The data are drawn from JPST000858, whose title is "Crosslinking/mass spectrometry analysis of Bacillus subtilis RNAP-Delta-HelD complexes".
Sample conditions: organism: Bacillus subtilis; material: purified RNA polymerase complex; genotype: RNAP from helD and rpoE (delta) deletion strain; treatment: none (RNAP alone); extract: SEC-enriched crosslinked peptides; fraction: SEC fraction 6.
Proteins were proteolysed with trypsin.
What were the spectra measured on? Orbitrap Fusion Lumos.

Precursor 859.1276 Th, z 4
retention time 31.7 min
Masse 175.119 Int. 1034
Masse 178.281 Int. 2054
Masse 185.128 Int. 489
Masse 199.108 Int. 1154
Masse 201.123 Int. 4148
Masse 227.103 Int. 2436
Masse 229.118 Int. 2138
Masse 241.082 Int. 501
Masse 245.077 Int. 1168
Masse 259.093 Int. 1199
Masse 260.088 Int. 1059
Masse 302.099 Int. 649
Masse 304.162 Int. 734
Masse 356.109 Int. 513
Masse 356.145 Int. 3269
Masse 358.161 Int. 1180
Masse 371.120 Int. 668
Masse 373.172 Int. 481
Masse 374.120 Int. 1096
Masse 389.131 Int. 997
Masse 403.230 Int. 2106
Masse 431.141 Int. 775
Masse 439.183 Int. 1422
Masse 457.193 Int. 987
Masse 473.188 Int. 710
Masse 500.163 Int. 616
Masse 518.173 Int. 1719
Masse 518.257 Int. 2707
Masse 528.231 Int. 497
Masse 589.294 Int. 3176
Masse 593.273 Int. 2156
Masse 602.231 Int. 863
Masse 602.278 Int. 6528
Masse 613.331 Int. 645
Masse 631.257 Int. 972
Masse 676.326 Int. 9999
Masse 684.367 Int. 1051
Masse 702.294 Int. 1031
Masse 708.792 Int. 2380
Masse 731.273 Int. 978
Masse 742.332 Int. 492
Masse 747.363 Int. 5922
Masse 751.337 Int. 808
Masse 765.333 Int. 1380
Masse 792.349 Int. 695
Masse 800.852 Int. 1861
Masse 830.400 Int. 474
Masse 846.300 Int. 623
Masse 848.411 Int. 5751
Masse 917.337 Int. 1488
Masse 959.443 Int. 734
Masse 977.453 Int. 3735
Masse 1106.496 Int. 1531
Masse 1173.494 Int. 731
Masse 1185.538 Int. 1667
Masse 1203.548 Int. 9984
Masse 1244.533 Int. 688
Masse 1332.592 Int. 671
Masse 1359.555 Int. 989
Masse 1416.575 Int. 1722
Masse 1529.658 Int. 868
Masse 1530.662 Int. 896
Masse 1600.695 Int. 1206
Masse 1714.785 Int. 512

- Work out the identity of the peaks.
  y1 175.119; y2 304.162; y3 403.230; y4 518.257; y5 589.294; y6 676.326; y7 747.363; y8 848.411; y9 977.453; y10 1106.496; y11 1203.548; y11^2 602.278; y12 1332.592; b2 229.118; b3 358.161; b4 473.188; b5 602.231; b6 731.273; b7 846.300; b8 917.337; b10 1173.494; b11 1244.533; b12 1359.555; b13 1416.575; b13^2 708.792; b14 1529.658; b14^2 765.333; b15 1600.695; b15^2 800.852; y8-H2O 830.400; y9-H2O 959.443; y11-H2O 1185.538; y11-H2O^2 593.273; a2 201.123; int(LA) 185.128; int(EP-CO) 199.108; int(EP) 227.103; int(EE-H2O) 241.082; int(ED) 245.077; int(EE) 259.093; int(SGD) 260.088; int(GDE) 302.099; int(EDE-H2O) 356.109; int(EEP) 356.145; int(LSGD) 373.172; int(EDE) 374.120; int(SGDE) 389.131; int(GDEE) 431.141; int(PEET) 457.193; int(PEETA) 528.231; b14 isotope 1530.662

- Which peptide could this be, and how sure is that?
  DLEDEEDAKQADGLALSGDEEPEETASADVER (confidence 99%)

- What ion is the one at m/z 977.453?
  You are looking at y9 at m/z 977.453, which corresponds to the last 9 residues (ETASADVER), charge 1+.